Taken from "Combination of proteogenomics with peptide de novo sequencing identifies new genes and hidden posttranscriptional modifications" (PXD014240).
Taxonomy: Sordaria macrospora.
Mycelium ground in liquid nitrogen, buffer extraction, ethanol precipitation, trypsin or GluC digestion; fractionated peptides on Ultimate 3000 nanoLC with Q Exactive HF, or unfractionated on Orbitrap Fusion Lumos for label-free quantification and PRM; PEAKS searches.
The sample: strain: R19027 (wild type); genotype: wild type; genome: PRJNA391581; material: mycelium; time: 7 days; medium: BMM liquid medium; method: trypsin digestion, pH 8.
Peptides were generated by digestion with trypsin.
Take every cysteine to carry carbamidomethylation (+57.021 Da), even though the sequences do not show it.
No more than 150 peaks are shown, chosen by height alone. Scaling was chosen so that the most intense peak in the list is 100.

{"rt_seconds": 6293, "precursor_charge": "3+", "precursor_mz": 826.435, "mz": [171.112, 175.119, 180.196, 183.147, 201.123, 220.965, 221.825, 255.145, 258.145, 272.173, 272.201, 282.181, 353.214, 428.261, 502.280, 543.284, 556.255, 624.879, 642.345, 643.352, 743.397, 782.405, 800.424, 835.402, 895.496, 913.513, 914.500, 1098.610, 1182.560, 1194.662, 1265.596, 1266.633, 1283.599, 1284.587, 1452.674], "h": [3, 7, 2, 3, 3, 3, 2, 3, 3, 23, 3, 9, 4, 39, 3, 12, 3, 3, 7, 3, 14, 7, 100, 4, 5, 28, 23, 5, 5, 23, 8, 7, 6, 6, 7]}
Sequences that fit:
  GLSLMGGAFGSGFTPAILGTVDGVPR - fairly confident, 90%
Elemental formula: C111H177N29O33S; Intensity explained: 80%; From protein: Inosine/uridine-preferring nucleoside hydrolase domain-containing protein (SMACR_04953, A0A8S9A497); Location: 157-182; Order taken from the database: G1-L2, L4-F13, P15-I17, G23-V24
Ions assigned: b2 = 171.112, y1 = 175.119, internal LS = 201.123, y2-NH3 = 255.145, b3 = 258.145, y2 = 272.173, internal PAI = 282.181, b4-H2O = 353.214, y4 = 428.261, y5 = 543.284, y6 = 642.345, y6 M+1 = 643.352, y7 = 743.397, y8-H2O = 782.405, y8 = 800.424, y9-H2O = 895.496, y9 = 913.513, b13 = 1182.560, y12 = 1194.662, b14-H2O = 1265.596, b14 = 1283.599